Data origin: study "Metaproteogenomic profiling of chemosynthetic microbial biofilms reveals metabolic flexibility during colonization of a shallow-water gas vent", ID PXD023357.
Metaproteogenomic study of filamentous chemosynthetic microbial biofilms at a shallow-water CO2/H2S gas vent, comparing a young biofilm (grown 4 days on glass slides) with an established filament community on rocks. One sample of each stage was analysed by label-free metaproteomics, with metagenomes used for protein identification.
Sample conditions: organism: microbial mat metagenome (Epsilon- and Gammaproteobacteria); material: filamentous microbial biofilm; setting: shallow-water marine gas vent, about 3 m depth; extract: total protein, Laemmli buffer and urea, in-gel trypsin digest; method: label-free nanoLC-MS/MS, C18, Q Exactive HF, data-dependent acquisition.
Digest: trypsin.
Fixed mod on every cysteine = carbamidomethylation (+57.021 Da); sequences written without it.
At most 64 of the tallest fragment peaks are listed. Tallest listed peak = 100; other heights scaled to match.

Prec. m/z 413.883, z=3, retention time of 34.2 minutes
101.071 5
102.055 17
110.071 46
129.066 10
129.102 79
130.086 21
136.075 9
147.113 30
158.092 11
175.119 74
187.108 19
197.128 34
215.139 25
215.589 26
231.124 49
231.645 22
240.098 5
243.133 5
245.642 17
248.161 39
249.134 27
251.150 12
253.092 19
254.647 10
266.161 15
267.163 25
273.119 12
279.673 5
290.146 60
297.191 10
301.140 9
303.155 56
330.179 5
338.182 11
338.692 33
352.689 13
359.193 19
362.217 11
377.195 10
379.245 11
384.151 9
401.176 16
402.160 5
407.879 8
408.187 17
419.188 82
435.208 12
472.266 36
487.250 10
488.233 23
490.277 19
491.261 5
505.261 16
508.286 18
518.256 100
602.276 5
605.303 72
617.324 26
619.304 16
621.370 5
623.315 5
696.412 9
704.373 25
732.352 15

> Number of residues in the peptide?
10 residues.

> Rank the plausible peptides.
EIKHDVVEDR
Estimated confidence: 99%

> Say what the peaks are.
y1: 175.119
y2: 290.146
y3: 419.188
y4: 518.256
y5: 617.324
y6: 732.352
y7^2+: 435.208
b2: 243.133
b4: 508.286
b4^2+: 254.647
b5: 623.315
y1-NH3: 158.092
y2-NH3: 273.119
y3-H2O: 401.176
y3-NH3: 402.160
b4-H2O: 490.277
b4-NH3: 491.261
b4-H2O^2+: 245.642
b5-H2O: 605.303
b5-H2O^2+: 303.155
b6-H2O: 704.373
b6-H2O^2+: 352.689
a1: 102.055
a2: 215.139
precursor-H2O^3+: 407.879
internal HD: 253.092
internal KH: 266.161
internal IKH: 379.245
immonium H: 110.071

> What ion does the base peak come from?
The ion y4 gives the peak at m/z 518.256; it corresponds to the last 4 residues (VEDR), charge 1+.